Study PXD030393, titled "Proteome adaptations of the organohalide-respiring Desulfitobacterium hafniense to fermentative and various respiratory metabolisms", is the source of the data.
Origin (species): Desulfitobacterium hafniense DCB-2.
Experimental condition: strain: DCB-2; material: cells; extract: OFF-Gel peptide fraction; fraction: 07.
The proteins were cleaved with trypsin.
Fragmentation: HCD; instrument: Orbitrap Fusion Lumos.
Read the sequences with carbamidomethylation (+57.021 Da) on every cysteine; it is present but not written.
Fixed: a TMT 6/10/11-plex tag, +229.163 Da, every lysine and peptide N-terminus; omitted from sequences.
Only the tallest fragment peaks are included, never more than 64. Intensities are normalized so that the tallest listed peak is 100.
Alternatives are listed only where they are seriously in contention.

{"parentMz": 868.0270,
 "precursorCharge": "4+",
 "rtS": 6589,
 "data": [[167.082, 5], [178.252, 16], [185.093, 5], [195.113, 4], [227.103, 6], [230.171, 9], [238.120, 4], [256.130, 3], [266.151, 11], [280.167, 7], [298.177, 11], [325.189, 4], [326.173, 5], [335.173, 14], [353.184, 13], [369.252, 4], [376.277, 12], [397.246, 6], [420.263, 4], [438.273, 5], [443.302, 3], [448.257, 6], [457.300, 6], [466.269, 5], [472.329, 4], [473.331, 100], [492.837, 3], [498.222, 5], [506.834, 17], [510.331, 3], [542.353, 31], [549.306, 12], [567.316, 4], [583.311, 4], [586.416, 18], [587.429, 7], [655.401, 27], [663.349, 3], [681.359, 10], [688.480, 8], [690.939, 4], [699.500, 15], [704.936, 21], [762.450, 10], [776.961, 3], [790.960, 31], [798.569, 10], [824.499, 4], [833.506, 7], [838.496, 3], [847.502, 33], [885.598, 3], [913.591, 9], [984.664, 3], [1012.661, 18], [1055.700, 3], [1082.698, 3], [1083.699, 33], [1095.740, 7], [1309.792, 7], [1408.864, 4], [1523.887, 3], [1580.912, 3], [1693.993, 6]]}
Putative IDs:
* KTPGAVAPEVN[Deamidated]GLPPASITNPSLVIIPK (99%)
Modifications: deamidation on N11
Elemental formula: C151[13C]12H273N34[15N]3O44
Calculated monoisotopic mass: 3468.0576 Da
Precursor error: +6.1 ppm
Explained intensity: 84%
Backbone bonds with an ion: 16 of 27
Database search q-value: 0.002
From protein: 4Fe-4S ferredoxin iron-sulfur binding domain protein (Dhaf_3360, B8G2M8)
Position in protein: 196-223
Organism: Desulfitobacterium hafniense
Assigned peaks: 167.082 (internal PS-H2O) | 185.093 (internal PS) | 195.113 (internal PP) | 227.103 (internal PE) | 230.171 (cleaved tag) | 238.120 (internal TPG-H2O) | 256.130 (internal TPG) | 266.151 (internal PPA) | 280.167 (internal PSL-H2O) | 298.177 (internal PSL) | 325.189 (internal PGAV) | 326.173 (internal PEV) | 353.184 (internal PPAS) | 376.277 (y1+) | 397.246 (internal PSLV) | 457.300 (b5++) | 466.269 (internal PPASI) | 473.331 (y2+) | 498.222 (internal PEVN[Deamidated]G) | 506.834 (b6++) | 510.331 (internal PSLVI) | 542.353 (b7++) | 567.316 (internal PPASIT) | 586.416 (y3+) | 587.429 (b1+) | 655.401 (b9++) | 688.480 (b2+) | 699.500 (y4+) | 704.936 (b10++) | 762.450 (b11++) | 790.960 (b12++) | 798.569 (y5+) | 838.496 (b13-H2O++) | 847.502 (b13++) | 885.598 (a5+) | 913.591 (b5+) | 984.664 (a6+) | 1012.661 (b6+) | 1055.700 (a7+) | 1083.699 (b7+) | 1095.740 (y8+) | 1309.792 (b9+) | 1408.864 (b10+) | 1523.887 (b11+) | 1580.912 (b12+) | 1693.993 (b13+)